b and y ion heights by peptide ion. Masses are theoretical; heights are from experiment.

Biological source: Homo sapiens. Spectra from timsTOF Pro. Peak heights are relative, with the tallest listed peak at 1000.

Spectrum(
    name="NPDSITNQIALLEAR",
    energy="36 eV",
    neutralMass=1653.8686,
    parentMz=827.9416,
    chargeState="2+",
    ms2=[(246.156,598,"y2+"),(327.130,788,"b3+"),(375.199,922,"y3+"),(414.162,983,"b4+"),(488.283,877,"y4+"),(527.246,704,"b5+"),(601.367,514,"y5+"),(628.294,637,"b6+"),(672.404,374,"y6+"),(742.337,497,"b7+"),(785.488,419,"y7+"),(870.395,262,"b8+"),(913.547,430,"y8+"),(983.479,419,"b9+"),(1027.589,374,"y9+"),(1054.516,307,"b10+"),(1128.637,581,"y10+"),(1167.600,352,"b11+"),(1241.721,1000,"y11+"),(1328.753,61,"y12+")]
)

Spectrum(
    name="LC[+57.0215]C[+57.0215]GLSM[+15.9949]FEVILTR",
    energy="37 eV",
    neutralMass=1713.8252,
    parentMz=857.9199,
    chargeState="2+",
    ms2=[(389.251,456,"y3+"),(434.153,392,"b3+"),(491.174,494,"b4+"),(502.335,1000,"y4+"),(730.446,374,"y6+"),(877.514,418,"y7+"),(1111.582,538,"y9+")]
)

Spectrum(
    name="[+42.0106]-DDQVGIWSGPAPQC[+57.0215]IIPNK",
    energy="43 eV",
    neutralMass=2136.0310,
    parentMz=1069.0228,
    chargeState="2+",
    ms2=[(358.208,358,"y3+"),(471.293,1000,"y4+"),(584.377,83,"y5+"),(943.416,289,"b8+"),(1097.490,335,"b10+"),(1467.741,206,"y13+"),(1553.669,321,"b14+"),(1666.753,174,"b15+")]
)

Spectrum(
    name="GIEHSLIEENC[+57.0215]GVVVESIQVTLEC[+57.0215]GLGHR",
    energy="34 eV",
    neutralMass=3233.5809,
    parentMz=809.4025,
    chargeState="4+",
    ms2=[(524.246,450,"b5+"),(637.330,456,"b6+"),(691.864,1000,"y12++"),(719.835,439,"b13++"),(750.414,533,"b7+"),(828.378,355,"y7+"),(879.457,567,"b8+"),(977.015,355,"y18++"),(1008.500,333,"b9+"),(1042.510,289,"y9+"),(1122.543,328,"b10+"),(1141.578,383,"y10+")]
)

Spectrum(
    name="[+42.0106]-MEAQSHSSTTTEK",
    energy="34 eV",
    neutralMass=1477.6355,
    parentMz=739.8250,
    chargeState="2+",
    ms2=[(276.155,629,"y2+"),(303.101,1000,"b2+"),(377.203,617,"y3+"),(478.251,438,"y4+"),(589.229,80,"b5+"),(753.362,56,"y7+"),(1105.512,629,"y10+")]
)

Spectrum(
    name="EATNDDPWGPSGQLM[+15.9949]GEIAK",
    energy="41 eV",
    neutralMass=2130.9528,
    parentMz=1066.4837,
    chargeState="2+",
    ms2=[(646.231,1000,"b6+"),(664.333,726,"y6+"),(777.417,343,"y7+"),(929.364,471,"b8+"),(1203.604,608,"y12+")]
)